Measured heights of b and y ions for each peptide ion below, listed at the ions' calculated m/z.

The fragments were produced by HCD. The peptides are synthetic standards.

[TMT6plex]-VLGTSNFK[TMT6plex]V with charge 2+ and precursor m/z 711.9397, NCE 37
329.239   100 b1, 442.323   42 b2, 475.344   30 y2, 499.344   17 b3, 600.392   18 b4, 622.413   19 y3, 653.400   36 b8^2, 687.424   20 b5
736.456   9 y4, 801.467   22 b6, 823.488   22 y5, 924.535   10 y6, 948.535   13 b7, 981.557   38 y7, 1094.641   64 y8

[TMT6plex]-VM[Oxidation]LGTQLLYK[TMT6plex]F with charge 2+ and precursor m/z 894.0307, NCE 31
329.239   52 b1, 476.274   23 b2, 523.344   39 y2, 589.358   12 b3, 646.380   12 b4, 686.407   56 y3, 747.427   8 b5, 799.492   35 y4
811.491   100 b10^2, 875.486   18 b6, 912.576   38 y5, 988.570   28 b7, 1040.634   29 y6, 1101.654   31 b8, 1141.682   21 y7, 1198.703   56 y8
1264.717   14 b9, 1311.787   32 y9, 1458.823   22 y10

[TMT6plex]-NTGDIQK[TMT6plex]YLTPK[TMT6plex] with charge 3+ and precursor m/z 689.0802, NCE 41
344.213   24 b1, 376.276   34 y1, 445.261   9 b2, 473.328   100 y2, 502.282   6 b3, 574.376   22 y3, 604.394   4 y6^2, 608.359   29 b7^2
617.309   75 b4, 668.424   5 y7^2, 687.460   11 y4, 689.890   21 b8^2, 724.966   11 y8^2, 730.393   16 b5, 746.432   13 b9^2, 796.956   8 b10^2
850.524   12 y5, 858.452   21 b6, 861.514   3 y11^2, 1215.710   2 b7

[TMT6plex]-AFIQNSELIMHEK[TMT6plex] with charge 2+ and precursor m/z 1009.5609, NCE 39
301.207   63 b1, 376.276   70 y1, 448.276   100 b2, 505.318   56 y2, 561.360   55 b3, 642.377   67 y3, 689.418   40 b4, 773.418   59 y4
803.461   16 b5, 886.502   14 y5, 890.493   18 b6, 999.586   18 y6, 1019.536   58 b7, 1132.620   55 b8, 1215.661   12 y8, 1245.704   27 b9
1329.703   14 y9, 1376.745   14 b10